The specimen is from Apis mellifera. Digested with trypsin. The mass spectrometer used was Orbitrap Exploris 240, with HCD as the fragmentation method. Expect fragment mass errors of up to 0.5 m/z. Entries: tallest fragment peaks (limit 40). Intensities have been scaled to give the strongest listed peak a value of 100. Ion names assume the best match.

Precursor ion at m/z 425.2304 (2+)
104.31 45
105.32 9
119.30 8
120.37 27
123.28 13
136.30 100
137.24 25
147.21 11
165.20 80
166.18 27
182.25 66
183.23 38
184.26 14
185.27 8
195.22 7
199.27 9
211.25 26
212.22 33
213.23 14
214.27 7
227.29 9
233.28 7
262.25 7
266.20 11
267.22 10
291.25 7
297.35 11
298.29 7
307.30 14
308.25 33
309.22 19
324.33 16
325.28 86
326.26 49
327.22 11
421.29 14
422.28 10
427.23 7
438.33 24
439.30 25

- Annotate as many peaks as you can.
  136.30 is Imm-Y, 325.28 is b3, 182.25 is y1, 104.31 is Imm-M, 308.25 is b3-NH3, 212.22 is b2, 438.33 is b4, 307.30 is b3-H2O, 421.29 is b4-NH3, 297.35 is a3, 195.22 is b2-NH3

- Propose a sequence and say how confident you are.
  NPIIVMY
Posterior probability: 95%

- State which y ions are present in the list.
  y1.

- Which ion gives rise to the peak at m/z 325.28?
  For m/z 325.28, the assignment is b3: the first 3 residues (NPI), charge 1+.

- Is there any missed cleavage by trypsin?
  Missed sites: 0.